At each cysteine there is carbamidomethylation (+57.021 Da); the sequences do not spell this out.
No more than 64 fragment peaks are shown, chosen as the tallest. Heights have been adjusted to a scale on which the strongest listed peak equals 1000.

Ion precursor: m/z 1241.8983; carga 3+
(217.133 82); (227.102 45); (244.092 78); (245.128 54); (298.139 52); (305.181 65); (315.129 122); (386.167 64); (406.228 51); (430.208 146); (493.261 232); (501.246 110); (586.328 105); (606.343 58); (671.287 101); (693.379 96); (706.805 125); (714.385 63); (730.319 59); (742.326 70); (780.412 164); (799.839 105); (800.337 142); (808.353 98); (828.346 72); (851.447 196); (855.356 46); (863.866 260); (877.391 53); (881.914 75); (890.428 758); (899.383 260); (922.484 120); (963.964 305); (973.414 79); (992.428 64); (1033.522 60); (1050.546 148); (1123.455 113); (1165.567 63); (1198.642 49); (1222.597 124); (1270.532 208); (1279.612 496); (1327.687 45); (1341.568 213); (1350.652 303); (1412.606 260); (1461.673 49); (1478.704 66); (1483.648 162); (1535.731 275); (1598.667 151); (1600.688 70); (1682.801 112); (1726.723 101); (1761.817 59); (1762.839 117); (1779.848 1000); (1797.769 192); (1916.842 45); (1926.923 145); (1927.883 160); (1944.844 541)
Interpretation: APEAAWNHDMFAAADQAFPFGQAGGDQAASSISTGTK
Probability: 99%
Modified residues: none
Matched intensity: 91%
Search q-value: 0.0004
Protein: ALY protein (aly, Q68VB5)
Observed mass: 3722.673 Da
Order taken from the database: A1-E3, A4-H8, G35-K37
Assigned peaks: 217.13 (internal FP-CO), 227.10 (internal PE), 244.09 (internal DQ), 245.13 (internal FP), 298.14 (b3), 305.18 (y3), 315.13 (internal ADQ), 386.17 (internal AADQ), 406.23 (y4), 430.21 (internal PFGQ), 493.26 (y5), 501.25 (internal PFGQA), 606.34 (y6), 671.29 (b12^2), 693.38 (y7), 706.81 (b13^2), 742.33 (b14^2), 780.41 (y8), 799.84 (b15^2), 800.34 (b15^2 iso1), 851.45 (y9), 855.36 (b16-NH3^2), 863.87 (b16^2), 877.39 (b8), 881.91 (y19-NH3^2), 890.43 (y19^2), 899.38 (b17^2), 922.48 (y10), 963.96 (y20^2), 992.43 (b9), 1033.52 (y11-NH3), 1050.55 (y11), 1123.46 (b10), 1165.57 (y12), 1222.60 (y13), 1270.53 (b11), 1279.61 (y14), 1341.57 (b12), 1350.65 (y15), 1412.61 (b13), 1461.67 (y16-NH3), 1478.70 (y16), 1483.65 (b14), 1535.73 (y17), 1598.67 (b15), 1682.80 (y18), 1726.72 (b16), 1762.84 (y19-NH3), 1779.85 (y19), 1797.77 (b17), 1916.84 (a18), 1926.92 (y20), 1944.84 (b18)

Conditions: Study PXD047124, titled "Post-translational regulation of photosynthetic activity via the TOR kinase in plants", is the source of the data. The analysed material came from Nicotiana benthamiana. Recorded for this sample: material: leaf; treatment: AZD-8055 (TOR inhibitor); dose: 10 µM. The proteins underwent trypsin digestion. How were the spectra acquired? On Q Exactive, using HCD.